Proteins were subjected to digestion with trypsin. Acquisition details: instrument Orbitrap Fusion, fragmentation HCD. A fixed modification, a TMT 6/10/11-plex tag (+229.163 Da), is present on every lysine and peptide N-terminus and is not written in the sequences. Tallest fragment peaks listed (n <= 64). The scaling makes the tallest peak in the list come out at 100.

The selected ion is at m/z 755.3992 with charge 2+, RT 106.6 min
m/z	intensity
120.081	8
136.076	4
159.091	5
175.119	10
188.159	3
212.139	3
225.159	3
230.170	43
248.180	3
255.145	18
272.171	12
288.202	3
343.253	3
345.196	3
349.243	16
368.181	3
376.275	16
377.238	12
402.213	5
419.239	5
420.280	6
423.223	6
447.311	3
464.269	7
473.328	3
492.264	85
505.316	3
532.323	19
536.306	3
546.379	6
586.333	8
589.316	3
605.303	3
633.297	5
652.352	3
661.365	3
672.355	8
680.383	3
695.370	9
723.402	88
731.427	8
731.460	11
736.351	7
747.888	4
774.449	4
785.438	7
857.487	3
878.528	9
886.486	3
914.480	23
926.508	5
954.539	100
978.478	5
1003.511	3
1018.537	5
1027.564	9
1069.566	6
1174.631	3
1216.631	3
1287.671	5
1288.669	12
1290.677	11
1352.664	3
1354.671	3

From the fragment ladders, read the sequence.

The neutral mass calculated from the precursor m/z 755.3992 and charge 2+ is 1508.784 Da.

The y series goes from the C-terminus, and its starting value is water plus a proton (19.018):
y1 175.119: +156.101 = R
y2 272.171: +97.052 = P
y3 419.239: +147.068 = F
y4 532.323: +113.084 = L/I
y5 661.365: +129.042 = E
y6 774.449: +113.084 = L/I
y8 1018.537: +244.088 = maybe D + E, or M(+15.99) + P; order not shown
End of the y ladder to MH+: 491.25 = maybe D + F, or M + M, after taking off the terminal +229.16; order not shown

Reading the b ions from the N-terminus, with a proton (1.007) as the start:
b1 377.238: +376.231 = F with the terminal +229.16
b2 492.264: +115.026 = D
b3 589.316: +97.052 = P
b4 736.351: +147.035 = M(+15.99)
b6 978.478: +242.127 = maybe E + L/I; order not shown

The peptide that matches is FDPM(+15.99)IEIFPR, with a calculated mass of 1508.790 Da. Caveat: nothing in these steps tells L from I.

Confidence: confident, 99%
Annotated peaks: 175.119 -> y1 +R, 272.171 -> y2 +P, 419.239 -> y3 +F, 532.323 -> y4 +I, 661.365 -> y5 +E, 774.449 -> y6 +I, 1018.537 -> y8 +PM(+15.99), 377.238 -> b1 +F, 492.264 -> b2 +D, 589.316 -> b3 +P, 736.351 -> b4 +M(+15.99), 978.478 -> b6 +IE, 255.145 -> y2-NH3, 402.213 -> y3-NH3, 857.487 -> y7-CH4SO, 954.539 -> y8-CH4SO, 1069.566 -> y9-CH4SO, 672.355 -> b4-CH4SO, 785.438 -> b5-CH4SO, 914.480 -> b6-CH4SO, 1027.564 -> b7-CH4SO, 1174.631 -> b8-CH4SO, 349.243 -> a1, 464.269 -> a2, 723.402 -> prec-CH4SO++, 120.081 -> immonium F, 230.170 -> tag ion